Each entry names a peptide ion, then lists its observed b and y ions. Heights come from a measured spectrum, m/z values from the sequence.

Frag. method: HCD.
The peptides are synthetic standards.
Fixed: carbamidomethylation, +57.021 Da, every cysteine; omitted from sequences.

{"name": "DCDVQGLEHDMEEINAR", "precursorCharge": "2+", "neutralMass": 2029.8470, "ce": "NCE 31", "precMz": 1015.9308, "peaks": [[175.119, 74, "y1"], [246.156, 10, "y2"], [276.065, 17, "b2"], [360.199, 35, "y3"], [391.092, 100, "b3"], [473.283, 20, "y4"], [490.160, 25, "b4"], [557.751, 14, "y9++"], [602.326, 6, "y5"], [618.219, 14, "b5"], [622.272, 4, "y10++"], [675.240, 24, "b6"], [678.814, 5, "y11++"], [707.325, 7, "y12++"], [731.368, 22, "y6"], [771.354, 25, "y13++"], [820.888, 39, "y14++"], [862.409, 9, "y7"], [917.367, 13, "b8"], [958.417, 27, "y16++"], [977.436, 38, "y8"], [1054.426, 5, "b9"], [1114.495, 82, "y9"], [1169.453, 4, "b10"], [1243.537, 49, "y10"], [1356.621, 7, "y11"], [1413.643, 41, "y12"], [1541.701, 14, "y13"], [1671.662, 2, "b14"]]}

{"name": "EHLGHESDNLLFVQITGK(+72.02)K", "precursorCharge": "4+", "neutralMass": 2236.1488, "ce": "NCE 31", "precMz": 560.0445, "peaks": [[147.113, 36, "y1"], [235.110, 4, "b6+++"], [253.153, 10, "y4++"], [267.109, 6, "b2"], [309.695, 6, "y5++"], [347.229, 8, "y2"], [369.225, 11, "y9+++"], [404.250, 28, "y3"], [453.191, 8, "b8++"], [505.298, 95, "y4"], [510.212, 93, "b9++"], [566.755, 100, "b10++"], [574.273, 7, "b5"], [618.382, 51, "y5"], [623.297, 51, "b11++"], [696.831, 33, "b12++"], [746.365, 2, "b13++"], [746.441, 43, "y6"], [845.509, 2, "y7"], [905.375, 18, "b8"], [992.578, 9, "y8"], [1019.418, 26, "b9"], [1132.502, 16, "b10"], [1245.586, 8, "b11"], [1392.654, 2, "b12"]]}

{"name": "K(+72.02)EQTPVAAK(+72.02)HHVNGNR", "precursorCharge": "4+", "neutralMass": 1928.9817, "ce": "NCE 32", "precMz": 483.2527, "peaks": [[175.119, 74, "y1"], [289.162, 2, "y2"], [328.666, 5, "b5++"], [330.166, 20, "b2"], [345.181, 11, "y8+++"], [346.183, 14, "y3"], [348.680, 7, "y6++"], [368.860, 7, "y9+++"], [392.539, 10, "y10+++"], [412.219, 1, "b10+++"], [417.210, 28, "y7++"], [449.237, 1, "b8++"], [457.905, 25, "b11+++"], [457.913, 25, "y12+++"], [458.225, 7, "b3"], [460.226, 26, "y4"], [517.268, 8, "y8++"], [534.282, 11, "y14+++"], [549.295, 1, "b9++"], [552.786, 39, "y9++"], [559.272, 48, "b4"], [577.296, 2, "y15+++"], [588.305, 100, "y10++"], [637.839, 21, "y11++"], [656.325, 4, "b5"], [686.354, 32, "b11++"], [686.366, 32, "y12++"], [696.354, 8, "y6"], [833.413, 7, "y7"], [1175.603, 4, "y10"]]}

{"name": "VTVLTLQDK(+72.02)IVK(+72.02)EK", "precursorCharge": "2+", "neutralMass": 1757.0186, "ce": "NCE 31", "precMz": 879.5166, "peaks": [[147.113, 25, "y1"], [201.123, 89, "b2"], [276.155, 26, "y2"], [300.192, 53, "b3"], [413.276, 24, "b4"], [476.271, 100, "y3"], [502.287, 9, "y7++"], [514.324, 14, "b5"], [566.316, 8, "y8++"], [575.340, 64, "y4"], [622.858, 4, "y9++"], [627.408, 6, "b6"], [673.382, 5, "y10++"], [688.424, 26, "y5"], [729.924, 2, "y11++"], [779.459, 3, "y12++"], [870.493, 14, "b8"], [888.540, 22, "y6"], [1003.567, 68, "y7"], [1070.609, 4, "b9"], [1131.626, 50, "y8"], [1183.693, 7, "b10"], [1244.710, 71, "y9"], [1345.757, 56, "y10"], [1458.841, 27, "y11"], [1557.910, 11, "y12"]]}

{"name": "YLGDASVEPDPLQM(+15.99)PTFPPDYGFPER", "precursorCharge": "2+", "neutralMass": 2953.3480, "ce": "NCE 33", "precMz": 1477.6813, "peaks": [[175.119, 14, "y1"], [401.214, 26, "y3"], [449.203, 10, "b4"], [768.367, 58, "y6"], [1077.500, 100, "y9"], [1422.669, 38, "y12"]]}

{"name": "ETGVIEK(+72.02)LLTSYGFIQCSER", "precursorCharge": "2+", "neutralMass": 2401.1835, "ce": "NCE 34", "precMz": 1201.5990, "peaks": [[175.119, 87, "y1"], [231.098, 13, "b2"], [288.119, 62, "b3"], [304.162, 22, "y2"], [387.187, 100, "b4"], [391.194, 33, "y3"], [500.271, 41, "b5"], [623.780, 9, "y10++"], [629.314, 21, "b6"], [829.430, 33, "b7"], [942.514, 19, "b8"], [996.457, 42, "y8"]]}

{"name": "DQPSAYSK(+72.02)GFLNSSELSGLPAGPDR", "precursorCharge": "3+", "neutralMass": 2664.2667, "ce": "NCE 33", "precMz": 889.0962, "peaks": [[175.119, 17, "y1"], [244.093, 26, "b2"], [306.659, 12, "y6++"], [341.146, 2, "b3"], [387.199, 3, "y3"], [444.220, 13, "y4"], [499.215, 3, "b5"], [515.257, 6, "y5"], [612.310, 100, "y6"], [662.278, 6, "b6"], [725.394, 7, "y7"], [734.341, 1, "b13++"], [749.310, 2, "b7"], [782.416, 35, "y8"], [869.448, 42, "y9"], [949.426, 4, "b8"], [982.532, 21, "y10"], [1006.448, 3, "b9"], [1111.574, 7, "y11"], [1119.556, 1, "y21++"], [1153.516, 4, "b10"], [1198.606, 8, "y12"], [1266.600, 3, "b11"], [1285.638, 6, "y13"], [1399.681, 6, "y14"], [1512.765, 2, "y15"], [1659.834, 1, "y16"], [1716.855, 2, "y17"]]}